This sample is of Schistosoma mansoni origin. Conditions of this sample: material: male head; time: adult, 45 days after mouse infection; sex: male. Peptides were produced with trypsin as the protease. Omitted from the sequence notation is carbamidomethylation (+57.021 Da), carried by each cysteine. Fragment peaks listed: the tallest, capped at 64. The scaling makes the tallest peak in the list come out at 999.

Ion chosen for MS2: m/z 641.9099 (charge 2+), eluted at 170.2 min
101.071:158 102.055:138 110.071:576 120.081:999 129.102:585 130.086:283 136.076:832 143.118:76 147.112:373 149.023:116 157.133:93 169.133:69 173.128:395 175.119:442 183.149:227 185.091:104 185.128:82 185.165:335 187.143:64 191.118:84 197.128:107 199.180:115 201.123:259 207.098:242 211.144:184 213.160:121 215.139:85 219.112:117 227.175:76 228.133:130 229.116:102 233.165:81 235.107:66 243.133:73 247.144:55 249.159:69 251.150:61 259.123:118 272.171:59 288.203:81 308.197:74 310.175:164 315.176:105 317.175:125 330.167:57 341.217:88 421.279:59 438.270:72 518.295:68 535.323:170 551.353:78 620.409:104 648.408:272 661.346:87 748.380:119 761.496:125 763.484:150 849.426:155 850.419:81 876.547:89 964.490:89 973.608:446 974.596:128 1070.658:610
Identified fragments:
* 147.112 = y1
* 310.175 = y2
* 876.547 = y7
* 973.608 = y8
* 1070.658 = y9
* 213.160 = b2
* 129.102 = y1-H2O
* 130.086 = y1-NH3
* 185.165 = a2
* 308.197 = int. LPP
* 341.217 = int. LLN
* 421.279 = int. LPPL
* 438.270 = int. PLLN
* 535.323 = int. PPLLN
* 551.353 = int. PLLNI
* 648.408 = int. PPLLNI
* 136.076 = imm. Y
Best candidate: VLPPLLNILYK
Estimated confidence: very high, 99%
Next best: none close
PTMs: none
Elemental formula: C64H107N13O14
Precursor mass error: -0.6 ppm
Explained intensity: 40%
Cleavages seen: 5 of 10
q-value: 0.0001
Taxon: Schistosoma mansoni
Observed mass: 1281.805 Da